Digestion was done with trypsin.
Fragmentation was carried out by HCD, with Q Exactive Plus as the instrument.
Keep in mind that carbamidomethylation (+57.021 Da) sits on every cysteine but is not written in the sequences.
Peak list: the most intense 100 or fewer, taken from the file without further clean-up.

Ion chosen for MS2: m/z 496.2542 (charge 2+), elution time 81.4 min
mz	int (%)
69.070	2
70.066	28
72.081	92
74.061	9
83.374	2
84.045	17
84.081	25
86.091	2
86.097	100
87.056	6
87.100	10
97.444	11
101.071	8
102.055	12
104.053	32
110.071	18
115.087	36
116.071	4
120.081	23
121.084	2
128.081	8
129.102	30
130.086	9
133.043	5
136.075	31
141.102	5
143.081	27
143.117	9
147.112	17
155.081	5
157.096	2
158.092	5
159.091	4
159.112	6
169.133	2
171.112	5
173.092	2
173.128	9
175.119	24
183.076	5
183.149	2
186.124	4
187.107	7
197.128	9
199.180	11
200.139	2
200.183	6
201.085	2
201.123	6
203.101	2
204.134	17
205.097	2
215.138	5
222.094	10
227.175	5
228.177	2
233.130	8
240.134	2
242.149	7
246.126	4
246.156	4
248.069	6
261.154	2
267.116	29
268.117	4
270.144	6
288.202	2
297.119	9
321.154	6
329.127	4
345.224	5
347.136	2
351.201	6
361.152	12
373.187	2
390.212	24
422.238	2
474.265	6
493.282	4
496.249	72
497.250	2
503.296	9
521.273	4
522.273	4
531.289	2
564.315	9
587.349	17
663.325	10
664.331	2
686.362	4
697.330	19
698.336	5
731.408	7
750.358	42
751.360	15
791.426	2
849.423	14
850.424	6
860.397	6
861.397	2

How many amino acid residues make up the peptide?
9 amino acid residues.

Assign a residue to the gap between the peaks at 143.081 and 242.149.
The peaks are 99.068 apart, matching valine (V) with residue mass 99.068.

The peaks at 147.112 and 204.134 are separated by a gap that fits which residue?
The peaks are 57.022 apart, matching glycine (G) with residue mass 57.021.

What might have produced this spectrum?
AAVSCLWGK
Chance of being right: 0.99

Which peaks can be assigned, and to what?
  147.112 y1
  204.134 y2
  390.212 y3
  503.296 y4
  663.325 y5
  750.358 y6
  849.423 y7
  143.081 b2
  242.149 b3
  129.102 y1-H2O
  130.086 y1-NH3
  186.124 y2-H2O
  187.107 y2-NH3
  373.187 y3-NH3
  115.087 a2
  329.127 int. VSC-H2O
  347.136 int. VSC
  361.152 int. SCL
  72.081 Imm-V
  84.081 Imm-K-NH3
  86.097 Imm-L/I
  133.043 Imm-C(cam)
  159.091 Imm-W
  87.100 Imm-L/I M+1
  664.331 y5 M+1
  751.360 y6 M+1
  850.424 y7 M+1